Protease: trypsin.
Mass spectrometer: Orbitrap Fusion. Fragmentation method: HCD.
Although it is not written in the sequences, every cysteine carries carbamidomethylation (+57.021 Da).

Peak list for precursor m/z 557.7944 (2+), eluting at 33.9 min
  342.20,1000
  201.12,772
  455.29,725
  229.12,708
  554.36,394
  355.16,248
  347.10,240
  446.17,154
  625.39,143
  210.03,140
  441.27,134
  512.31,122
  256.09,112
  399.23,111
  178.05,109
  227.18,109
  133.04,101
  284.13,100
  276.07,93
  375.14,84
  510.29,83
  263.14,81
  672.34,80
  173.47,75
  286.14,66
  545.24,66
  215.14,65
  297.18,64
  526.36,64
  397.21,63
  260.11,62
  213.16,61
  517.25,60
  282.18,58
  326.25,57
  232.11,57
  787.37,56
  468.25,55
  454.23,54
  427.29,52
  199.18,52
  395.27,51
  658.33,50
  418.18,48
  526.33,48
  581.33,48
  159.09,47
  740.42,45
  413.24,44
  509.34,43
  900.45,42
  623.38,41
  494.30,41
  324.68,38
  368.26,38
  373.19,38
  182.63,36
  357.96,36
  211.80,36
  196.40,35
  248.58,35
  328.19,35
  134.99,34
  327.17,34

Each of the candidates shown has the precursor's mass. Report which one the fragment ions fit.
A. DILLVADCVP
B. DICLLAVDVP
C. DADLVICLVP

Candidate A.

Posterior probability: 0.99
Interpreted peaks: C(cam) immonium at 133.04, internal-IL-CO at 199.18, a(2) at 201.12, internal-LV at 213.16, y(2) at 215.14, internal-IL at 227.18, b(2) at 229.12, internal-CV-CO at 232.11, internal-CV at 260.11, internal-DC at 276.07, internal-VAD at 286.14, internal-LLV at 326.25, b(3) at 342.20, internal-ADC at 347.10, internal-DCV at 375.14, internal-LVAD at 399.23, a(4) at 427.29, internal-VADC at 446.17, b(4) at 455.29, a(5) at 526.36, b(5) at 554.36, b(6) at 625.39, b(7) at 740.42, b(8) at 900.45